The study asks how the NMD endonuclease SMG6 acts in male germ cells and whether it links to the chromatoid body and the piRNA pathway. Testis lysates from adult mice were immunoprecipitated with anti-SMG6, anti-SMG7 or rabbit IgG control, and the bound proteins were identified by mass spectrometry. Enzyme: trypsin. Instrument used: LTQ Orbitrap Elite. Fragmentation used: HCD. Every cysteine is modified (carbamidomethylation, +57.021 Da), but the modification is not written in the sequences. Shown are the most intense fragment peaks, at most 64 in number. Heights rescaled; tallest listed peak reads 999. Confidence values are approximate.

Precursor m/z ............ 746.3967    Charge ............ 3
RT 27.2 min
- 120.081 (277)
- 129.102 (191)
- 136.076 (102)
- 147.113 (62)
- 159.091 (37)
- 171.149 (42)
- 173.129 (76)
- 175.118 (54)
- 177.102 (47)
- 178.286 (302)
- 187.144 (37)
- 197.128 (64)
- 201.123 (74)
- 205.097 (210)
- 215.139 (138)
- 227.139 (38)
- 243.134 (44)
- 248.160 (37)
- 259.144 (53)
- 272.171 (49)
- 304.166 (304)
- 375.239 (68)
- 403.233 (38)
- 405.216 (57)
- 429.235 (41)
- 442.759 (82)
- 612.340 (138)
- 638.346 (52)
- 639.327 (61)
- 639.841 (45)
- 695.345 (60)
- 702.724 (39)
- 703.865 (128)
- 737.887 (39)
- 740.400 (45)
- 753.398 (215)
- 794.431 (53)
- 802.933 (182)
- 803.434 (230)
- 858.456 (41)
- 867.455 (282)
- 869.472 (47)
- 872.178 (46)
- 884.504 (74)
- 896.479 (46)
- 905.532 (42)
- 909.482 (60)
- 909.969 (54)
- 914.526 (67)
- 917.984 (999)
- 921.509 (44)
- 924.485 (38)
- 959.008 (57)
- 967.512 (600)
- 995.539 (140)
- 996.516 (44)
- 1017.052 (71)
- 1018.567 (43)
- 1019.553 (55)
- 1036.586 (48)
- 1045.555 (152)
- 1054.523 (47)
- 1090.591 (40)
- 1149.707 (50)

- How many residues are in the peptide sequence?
  A total of 19 residues.

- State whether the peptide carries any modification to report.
  No, nothing to report.

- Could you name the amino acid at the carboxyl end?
  It is arginine (R).

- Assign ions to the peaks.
  - 120.081: immonium F
- 136.076: immonium Y
- 173.129: int VT-CO
- 175.118: y1
- 177.102: a2
- 201.123: int VT
- 205.097: b2
- 272.171: y2
- 304.166: b3
- 375.239: a4
- 403.233: b4
- 429.235: int VVTE
- 442.759: y7++
- 638.346: y10++
- 695.345: y11-NH3++
- 703.865: y11++
- 740.400: parent-H2O+++
- 753.398: y12++
- 802.933: y13++
- 803.434: y13++ isotope
- 858.456: y14-H2O++
- 867.455: y14++
- 884.504: y7
- 917.984: y15++
- 959.008: y16-NH3++
- 967.512: y16++
- 1017.052: y17++
- 1045.555: y18++

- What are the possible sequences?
  FGVVTEVVMIYDAEKQRPR [0.99]

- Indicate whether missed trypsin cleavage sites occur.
  Yes, 1; the enzyme did not cut after K15.